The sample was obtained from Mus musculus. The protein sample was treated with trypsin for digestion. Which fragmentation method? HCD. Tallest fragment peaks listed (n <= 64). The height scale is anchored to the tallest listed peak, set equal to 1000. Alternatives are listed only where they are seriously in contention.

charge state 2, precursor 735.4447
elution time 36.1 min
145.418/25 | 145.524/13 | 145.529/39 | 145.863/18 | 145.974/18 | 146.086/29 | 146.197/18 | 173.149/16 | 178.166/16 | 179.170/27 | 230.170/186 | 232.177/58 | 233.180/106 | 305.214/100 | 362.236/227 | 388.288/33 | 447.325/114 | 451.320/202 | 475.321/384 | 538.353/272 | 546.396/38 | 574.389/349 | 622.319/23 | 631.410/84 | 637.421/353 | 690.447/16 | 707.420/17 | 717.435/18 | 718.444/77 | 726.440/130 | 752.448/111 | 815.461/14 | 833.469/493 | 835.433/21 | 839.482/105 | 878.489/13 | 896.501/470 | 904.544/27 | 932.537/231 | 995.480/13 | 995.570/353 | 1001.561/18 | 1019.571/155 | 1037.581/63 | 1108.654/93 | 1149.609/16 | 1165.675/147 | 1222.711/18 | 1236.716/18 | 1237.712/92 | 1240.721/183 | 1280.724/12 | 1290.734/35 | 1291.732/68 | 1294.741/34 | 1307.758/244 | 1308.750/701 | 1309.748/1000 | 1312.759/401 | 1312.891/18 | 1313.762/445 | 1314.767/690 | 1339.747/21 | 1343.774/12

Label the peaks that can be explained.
{"451.320": "y1+ +K(+304.21)", "538.353": "y2+ +S", "637.421": "y3+ +V", "752.448": "y4+ +D", "839.482": "y5+ +S", "896.501": "y6+ +G", "995.570": "y7+ +V", "1108.654": "y8+ +I", "362.236": "b1+ +(+304.21)-G", "475.321": "b2+ +I", "574.389": "b3+ +V", "631.410": "b4+ +G", "718.444": "b5+ +S", "833.469": "b6+ +D", "932.537": "b7+ +V", "1019.571": "b8+ +S", "878.489": "y6-H2O+", "815.461": "b6-H2O+", "1001.561": "b8-H2O+", "447.325": "a2+", "546.396": "a3+", "690.447": "a5+", "904.544": "a7+", "726.440": "prec-H2O++", "305.214": "cleaved tag"}

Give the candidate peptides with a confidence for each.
{"(+304.21)-GIVGSDVSK(+304.21)": 0.99}

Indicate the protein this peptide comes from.
Sodium/potassium-transporting ATPase subunit alpha-1 (Atp1a1, Q8VDN2), residues 735 to 743.

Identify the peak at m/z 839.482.
That's y5+ at m/z 839.482, in other words the last 5 residues (SDVSK), charge 1+.

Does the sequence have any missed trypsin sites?
None were missed.